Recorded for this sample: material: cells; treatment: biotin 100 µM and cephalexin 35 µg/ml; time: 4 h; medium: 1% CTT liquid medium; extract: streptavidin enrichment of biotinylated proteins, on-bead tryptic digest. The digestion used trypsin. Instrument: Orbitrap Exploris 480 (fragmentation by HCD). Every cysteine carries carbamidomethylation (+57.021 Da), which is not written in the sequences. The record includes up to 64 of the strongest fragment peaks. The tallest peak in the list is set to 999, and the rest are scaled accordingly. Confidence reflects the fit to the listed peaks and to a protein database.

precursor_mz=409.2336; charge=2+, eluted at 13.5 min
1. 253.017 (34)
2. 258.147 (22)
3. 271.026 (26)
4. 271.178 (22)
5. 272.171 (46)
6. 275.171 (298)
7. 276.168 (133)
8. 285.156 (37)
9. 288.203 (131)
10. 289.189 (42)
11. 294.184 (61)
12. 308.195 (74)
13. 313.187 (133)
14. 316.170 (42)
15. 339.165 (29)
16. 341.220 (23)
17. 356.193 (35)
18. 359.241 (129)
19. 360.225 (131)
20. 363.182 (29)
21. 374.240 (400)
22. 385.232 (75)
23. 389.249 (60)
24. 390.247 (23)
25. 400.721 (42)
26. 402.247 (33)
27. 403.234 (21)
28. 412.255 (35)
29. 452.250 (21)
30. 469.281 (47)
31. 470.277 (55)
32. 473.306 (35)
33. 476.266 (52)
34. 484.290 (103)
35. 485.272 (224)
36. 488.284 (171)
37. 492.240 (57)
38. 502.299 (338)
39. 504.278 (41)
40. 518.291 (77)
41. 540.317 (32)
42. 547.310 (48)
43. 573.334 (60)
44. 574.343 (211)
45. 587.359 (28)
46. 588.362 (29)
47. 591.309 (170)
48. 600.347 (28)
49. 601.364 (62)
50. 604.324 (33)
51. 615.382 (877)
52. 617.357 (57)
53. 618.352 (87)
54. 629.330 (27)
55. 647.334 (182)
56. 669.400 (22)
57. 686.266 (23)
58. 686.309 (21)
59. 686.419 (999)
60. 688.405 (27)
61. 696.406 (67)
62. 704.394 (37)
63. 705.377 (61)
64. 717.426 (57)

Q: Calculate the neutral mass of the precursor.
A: Neutral mass: 816.453 Da; formula: (m/z − 1.00728) × 2.

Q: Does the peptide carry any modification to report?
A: Modifications to report: none.

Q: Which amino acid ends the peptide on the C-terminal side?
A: Residue: lysine (K).

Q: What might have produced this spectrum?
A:
1. MAIQVGAK - firm, 99%

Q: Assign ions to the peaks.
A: 258.15 [y3-NH3], 275.17 [y3], 285.16 [internal QVG], 308.20 [y6++], 313.19 [internal AIQ], 316.17 [b3], 341.22 [internal IQV], 356.19 [internal QVGA], 374.24 [y4], 400.72 [precursor-NH3++], 412.26 [internal AIQV], 485.27 [y5-NH3], 502.30 [y5], 615.38 [y6], 669.40 [y7-NH3], 686.42 [y7]

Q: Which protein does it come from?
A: Alanine dehydrogenase (BHS09_20405, A0AAE6KT99), residues 141 to 148; it is shared, with other genes numbering 2.

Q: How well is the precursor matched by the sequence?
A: theoretical_mz=409.2337; error=-0.1 ppm.

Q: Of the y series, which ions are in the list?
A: y3, y4, y5, y6 and y7.